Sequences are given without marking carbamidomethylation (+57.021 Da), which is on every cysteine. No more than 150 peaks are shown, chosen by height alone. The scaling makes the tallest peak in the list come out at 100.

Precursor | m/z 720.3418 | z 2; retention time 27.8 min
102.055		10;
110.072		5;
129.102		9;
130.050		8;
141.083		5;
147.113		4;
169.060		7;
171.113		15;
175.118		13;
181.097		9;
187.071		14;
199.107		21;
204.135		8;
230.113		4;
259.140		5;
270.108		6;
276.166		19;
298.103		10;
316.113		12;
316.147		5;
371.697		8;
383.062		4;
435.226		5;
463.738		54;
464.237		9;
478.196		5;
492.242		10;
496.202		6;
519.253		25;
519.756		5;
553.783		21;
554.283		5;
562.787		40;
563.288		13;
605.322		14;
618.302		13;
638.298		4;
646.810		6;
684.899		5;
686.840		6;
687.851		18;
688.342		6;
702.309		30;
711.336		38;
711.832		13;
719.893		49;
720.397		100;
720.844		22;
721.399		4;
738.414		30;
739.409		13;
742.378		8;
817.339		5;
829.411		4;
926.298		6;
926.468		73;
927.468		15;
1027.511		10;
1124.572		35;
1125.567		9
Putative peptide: EGEPTPSHLSETR - 99%
Mods: none | Error: +0.1 ppm | Explained intensity: 59% | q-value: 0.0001
Explained peaks:
| m/z | ion |
|---|---|
| 102.06 | a1 |
| 110.07 | imm. H |
| 169.06 | b2-H2O |
| 171.11 | int PT-CO |
| 175.12 | y1 |
| 181.10 | int PT-H2O |
| 187.07 | b2 |
| 199.11 | int PT |
| 259.14 | y2-NH3 |
| 276.17 | y2 |
| 298.10 | b3-H2O |
| 316.11 | b3 |
| 371.70 | y6++ |
| 463.74 | y8++ |
| 464.24 | y8++ isotope |
| 492.24 | y4 |
| 496.20 | b5-H2O |
| 553.78 | y10-H2O++ |
| 554.28 | y10-H2O++ isotope |
| 562.79 | y10++ |
| 563.29 | y10++ isotope |
| 605.32 | y5 |
| 618.30 | y11-H2O++ |
| 646.81 | y12-H2O++ |
| 711.34 | p-H2O++ |
| 711.83 | p-H2O++ isotope |
| 742.38 | y6 |
| 817.34 | b8-H2O |
| 829.41 | y7 |
| 926.47 | y8 |
| 927.47 | y8 isotope |
| 1027.51 | y9 |
| 1124.57 | y10 |
| 1125.57 | y10 isotope |

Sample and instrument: Sample: Marchantia polymorpha. Proteolysis was carried out with trypsin. Spectra were acquired by HCD fragmentation; the instrument was Q Exactive Plus.